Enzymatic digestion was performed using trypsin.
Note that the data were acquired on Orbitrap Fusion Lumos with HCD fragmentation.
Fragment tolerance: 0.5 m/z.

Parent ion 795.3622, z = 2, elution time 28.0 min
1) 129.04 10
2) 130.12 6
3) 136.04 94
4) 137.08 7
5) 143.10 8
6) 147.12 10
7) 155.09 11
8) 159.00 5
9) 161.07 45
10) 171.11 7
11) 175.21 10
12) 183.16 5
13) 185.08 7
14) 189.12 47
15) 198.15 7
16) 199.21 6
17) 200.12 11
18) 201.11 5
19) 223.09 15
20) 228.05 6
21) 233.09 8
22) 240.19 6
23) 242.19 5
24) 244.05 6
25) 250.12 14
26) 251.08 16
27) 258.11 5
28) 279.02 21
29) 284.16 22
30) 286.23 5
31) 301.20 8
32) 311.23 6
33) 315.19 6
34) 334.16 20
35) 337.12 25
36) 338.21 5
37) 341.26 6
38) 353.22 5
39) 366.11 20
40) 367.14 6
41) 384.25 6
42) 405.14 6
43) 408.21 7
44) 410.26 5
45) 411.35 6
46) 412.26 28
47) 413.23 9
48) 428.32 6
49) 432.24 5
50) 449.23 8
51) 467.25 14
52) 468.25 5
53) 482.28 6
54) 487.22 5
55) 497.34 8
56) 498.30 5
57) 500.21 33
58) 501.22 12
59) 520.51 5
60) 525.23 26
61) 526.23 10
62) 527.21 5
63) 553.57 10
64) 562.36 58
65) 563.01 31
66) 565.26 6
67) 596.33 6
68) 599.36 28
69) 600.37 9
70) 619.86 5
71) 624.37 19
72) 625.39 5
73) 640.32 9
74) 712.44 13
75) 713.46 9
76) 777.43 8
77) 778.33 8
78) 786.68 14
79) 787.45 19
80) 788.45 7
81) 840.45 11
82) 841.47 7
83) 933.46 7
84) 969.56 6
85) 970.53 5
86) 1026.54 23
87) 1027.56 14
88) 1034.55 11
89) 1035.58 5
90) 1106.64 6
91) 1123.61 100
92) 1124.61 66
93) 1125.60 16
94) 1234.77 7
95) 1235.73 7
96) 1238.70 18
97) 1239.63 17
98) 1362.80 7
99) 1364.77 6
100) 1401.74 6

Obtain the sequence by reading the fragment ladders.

The neutral mass is 1588.710 Da for the 2+ precursor at m/z 795.3622.

y ions in order from the C-terminus, measured from water plus a proton (19.018):
y1 147.12: +128.10 = K/Q
y2 250.12: +103.00 = C
y3 337.12: +87.00 = S
y4 500.21: +163.09 = Y
y5 599.36: +99.15 = V
y6 712.44: +113.08 = L/I
y7 840.45: +128.01 = K/Q
y8 969.56: +129.11 = E
y9 1026.54: +56.98 = G
y10 1123.61: +97.07 = P
y11 1238.70: +115.09 = D
y12 1401.74: +163.04 = Y
Beyond the last y ion, up to the whole peptide (MH+): 187.98 = a gap consistent with G + M, or S + T

Reading from the N-terminal end, the b series starts at a proton (1.007):
b2 189.12: +188.11 = a gap consistent with G + M, or S + T
b4 467.25: +278.13 = a gap consistent with D + Y, or F + M, or M + M(+15.99)

Combined: [188.11 Da]YDPGE(K/Q)LVYSC(K/Q). These steps give only the mass of each gap. Leu and Ile weigh the same, so both are written L.

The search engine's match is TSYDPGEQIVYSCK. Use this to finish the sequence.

188.11: TS, 188.080 by calculation
Peptide mass: 1588.708 Da (calculated).

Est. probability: 0.99
Annotated peaks: 129.04 is y1-H2O; 136.04 is imm(Y); 147.12 is y1; 161.07 is a2; 171.11 is b2-H2O; 189.12 is b2; 233.09 is y2-NH3; 250.12 is y2; 334.16 is b3-H2O; 337.12 is y3; 449.23 is b4-H2O; 467.25 is b4; 468.25 is b4 M+1; 482.28 is y4-H2O; 500.21 is y4; 501.22 is y4 M+1; 562.36 is y10²⁺; 599.36 is y5; 600.37 is y5 M+1; 619.86 is y11²⁺; 712.44 is y6; 786.68 is prec-H2O²⁺; 840.45 is y7; 841.47 is y7 M+1; 969.56 is y8; 1026.54 is y9; 1027.56 is y9 M+1; 1106.64 is y10-NH3; 1123.61 is y10; 1124.61 is y10 M+1; 1235.73 is b11-H2O; 1238.70 is y11; 1239.63 is y11 M+1; 1401.74 is y12